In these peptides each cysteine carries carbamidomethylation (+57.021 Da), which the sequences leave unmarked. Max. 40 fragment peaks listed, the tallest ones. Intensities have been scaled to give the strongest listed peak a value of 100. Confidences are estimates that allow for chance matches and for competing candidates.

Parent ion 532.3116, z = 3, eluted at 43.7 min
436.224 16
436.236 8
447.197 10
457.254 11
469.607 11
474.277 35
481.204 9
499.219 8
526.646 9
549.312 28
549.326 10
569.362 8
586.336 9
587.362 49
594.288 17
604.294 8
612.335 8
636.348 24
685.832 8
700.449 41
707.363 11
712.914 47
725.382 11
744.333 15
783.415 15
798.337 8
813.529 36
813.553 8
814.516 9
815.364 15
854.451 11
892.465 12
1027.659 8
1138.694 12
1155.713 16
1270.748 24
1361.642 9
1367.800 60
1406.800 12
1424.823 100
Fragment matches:
- 474.277: y4
- 587.362: y5
- 700.449: y6
- 813.529: y7
- 1027.659: y9
- 1155.713: y10
- 1270.748: y11
- 1367.800: y12
- 1424.823: y13
- 712.914: y13^2+
- 457.254: y4-NH3
- 1138.694: y10-NH3
- 569.362: y10-H2O^2+
- 1406.800: y13-H2O
Matches:
- GLGPDQTLLLLNGKR - confident
PTMs: none
Formula: C70H123N21O21
Error: -4.6 ppm
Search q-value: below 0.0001
Neutral mass: 1593.913 Da
Order taken from the database: G1-L2, T7-L8, N12-R15
Probable second peptide in the scan: NLYHSEAFSINFR, charge 3, m/z 533.26; its peaks: y4 549.312, y5 636.348, b6 744.333, y6 783.415, b7 815.364, y7 854.451

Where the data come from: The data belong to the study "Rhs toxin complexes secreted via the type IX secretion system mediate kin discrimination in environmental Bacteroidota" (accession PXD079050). Species: Chryseobacterium nematophagum. Conditions of this sample: material: culture supernatant (secreted proteins); time: overnight culture; extract: TCA precipitation. The digest was prepared with trypsin. Instrument = timsTOF HT.